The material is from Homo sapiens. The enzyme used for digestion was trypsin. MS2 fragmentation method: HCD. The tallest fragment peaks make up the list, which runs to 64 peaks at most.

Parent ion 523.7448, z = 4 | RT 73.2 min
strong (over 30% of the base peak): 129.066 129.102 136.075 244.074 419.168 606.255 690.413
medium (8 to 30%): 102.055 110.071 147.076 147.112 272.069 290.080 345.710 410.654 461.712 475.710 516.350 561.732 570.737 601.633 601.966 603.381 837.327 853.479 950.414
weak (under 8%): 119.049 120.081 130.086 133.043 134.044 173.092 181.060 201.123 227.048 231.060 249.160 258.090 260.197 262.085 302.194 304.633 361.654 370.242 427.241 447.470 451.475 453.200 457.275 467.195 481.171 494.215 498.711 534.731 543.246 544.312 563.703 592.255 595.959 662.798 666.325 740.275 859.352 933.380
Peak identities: 147.112: y1, 260.197: y2, 516.350: y5, 603.381: y6, 302.194: y6²⁺, 690.413: y7, 345.710: y7²⁺, 853.479: y8, 427.241: y8²⁺, 601.633: y16³⁺, 451.475: y16⁴⁺, 290.080: b2, 563.703: b9²⁺, 129.102: y1-H2O, 130.086: y1-NH3, 272.069: b2-H2O, 102.055: a1, 262.085: a2, 370.242: internal-GAKI, 494.215: internal-PC[Carbamidomethyl]VH, 110.071: Imm-H, 133.043: Imm-C(cam), 136.075: Imm-Y, 601.966: y16³⁺ isotope
Putative peptide: EC[Carbamidomethyl]PC[Carbamidomethyl]VHNNDLYSSGAKIK
Assignment confidence: high
Modified residues: carbamidomethylation on C2 and carbamidomethylation on C4
Chemical formula: C87H138N26O30S2
Theoretical neutral mass: 2090.9514 Da
Mass error: -0.6 ppm
Bond coverage: 8 of 17
Protein's organism: Homo sapiens
Observed mass: 2090.950 Da